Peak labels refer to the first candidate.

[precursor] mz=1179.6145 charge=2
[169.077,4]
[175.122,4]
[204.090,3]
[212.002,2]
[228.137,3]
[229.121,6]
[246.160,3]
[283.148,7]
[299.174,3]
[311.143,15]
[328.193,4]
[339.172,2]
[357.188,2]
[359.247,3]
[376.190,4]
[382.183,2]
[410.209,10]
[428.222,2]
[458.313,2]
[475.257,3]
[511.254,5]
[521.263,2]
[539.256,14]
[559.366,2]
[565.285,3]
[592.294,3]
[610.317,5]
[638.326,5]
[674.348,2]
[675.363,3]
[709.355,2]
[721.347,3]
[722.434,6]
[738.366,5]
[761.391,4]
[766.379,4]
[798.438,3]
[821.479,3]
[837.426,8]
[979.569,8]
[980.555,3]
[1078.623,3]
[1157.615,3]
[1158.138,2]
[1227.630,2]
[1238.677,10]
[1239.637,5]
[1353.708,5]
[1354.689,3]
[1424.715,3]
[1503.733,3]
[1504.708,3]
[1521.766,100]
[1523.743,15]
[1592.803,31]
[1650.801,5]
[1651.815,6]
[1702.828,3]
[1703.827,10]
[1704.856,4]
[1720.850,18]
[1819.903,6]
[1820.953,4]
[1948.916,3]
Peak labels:
mz,ion
175.122,y1
246.160,y2
359.247,y3
458.313,y4
559.366,y5
722.434,y6
821.479,y7
979.569,y9
1078.623,y10
1238.677,y11
1353.708,y12
1424.715,y13
1521.766,y14
761.391,y14²⁺
1592.803,y15
1720.850,y16
1819.903,y17
311.143,b2
410.209,b3
539.256,b4
638.326,b5
766.379,b6
837.426,b7
1503.733,y14-H2O
1702.828,y16-H2O
1703.827,y16-NH3
283.148,a2
228.137,internal VQ
229.121,internal VE
299.174,internal VQA
328.193,internal VEV
376.190,internal FVE
475.257,internal FVEV
Best match: YFVEVQAPADC(cam)VSAVYTVLAR (prob. 99%)
Monoisotopic mass: 2357.1726 Da
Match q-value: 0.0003
Taxon: Homo sapiens
Precursor neutral mass: 2357.214 Da
Specificity: one end was not made by the enzyme

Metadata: The sample was prepared from Homo sapiens. Experimental condition: strain: HK-2; material: cells; treatment: sodium oxalate. Proteolysis was carried out with trypsin. The measurements used Q Exactive as the mass spectrometer and HCD for fragmentation.